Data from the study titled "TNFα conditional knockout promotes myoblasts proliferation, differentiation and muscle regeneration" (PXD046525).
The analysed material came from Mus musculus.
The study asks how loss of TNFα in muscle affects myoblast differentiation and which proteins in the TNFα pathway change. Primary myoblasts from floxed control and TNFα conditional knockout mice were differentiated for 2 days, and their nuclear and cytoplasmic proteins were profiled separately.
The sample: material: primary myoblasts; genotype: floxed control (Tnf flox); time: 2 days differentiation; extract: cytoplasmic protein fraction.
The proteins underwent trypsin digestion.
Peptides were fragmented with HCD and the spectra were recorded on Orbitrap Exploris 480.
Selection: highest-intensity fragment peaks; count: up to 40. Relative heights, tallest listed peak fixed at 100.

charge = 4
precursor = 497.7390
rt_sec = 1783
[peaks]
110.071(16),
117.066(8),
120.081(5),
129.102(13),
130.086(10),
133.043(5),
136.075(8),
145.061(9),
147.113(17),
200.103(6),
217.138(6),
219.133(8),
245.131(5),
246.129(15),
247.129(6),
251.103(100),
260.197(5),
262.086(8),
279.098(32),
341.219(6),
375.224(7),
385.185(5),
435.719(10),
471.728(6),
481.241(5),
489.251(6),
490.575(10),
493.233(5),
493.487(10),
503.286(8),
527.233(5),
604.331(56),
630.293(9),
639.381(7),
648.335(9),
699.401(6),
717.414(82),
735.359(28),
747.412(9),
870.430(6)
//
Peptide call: SGTC[Carbamidomethyl]IPLHDHPGMHGMLK (0.90)
Modified residues: carbamidomethylation on C4 | Matched intensity: 28% | Cleavages seen: 6 of 17 | Protein match: 2-aminoethanethiol dioxygenase (Ado, Q6PDY2) | Taxon: Mus musculus | Order not fixed by the main ion series: S1-G2, T3-I5, P6-L7, H8-H10, P11-M16
Annotation:
ion	m/z
y1+	147.113
y2+	260.197
y8+	870.430
y8++	435.719
y11++	630.293
y13++	735.359
y13+++	490.575
b2+	145.061
y1-H2O+	129.102
y1-NH3+	130.086
a2+	117.066
prec-H2O++++	493.233
prec-NH3++++	493.487
H immonium	110.071
C(cam) immonium	133.043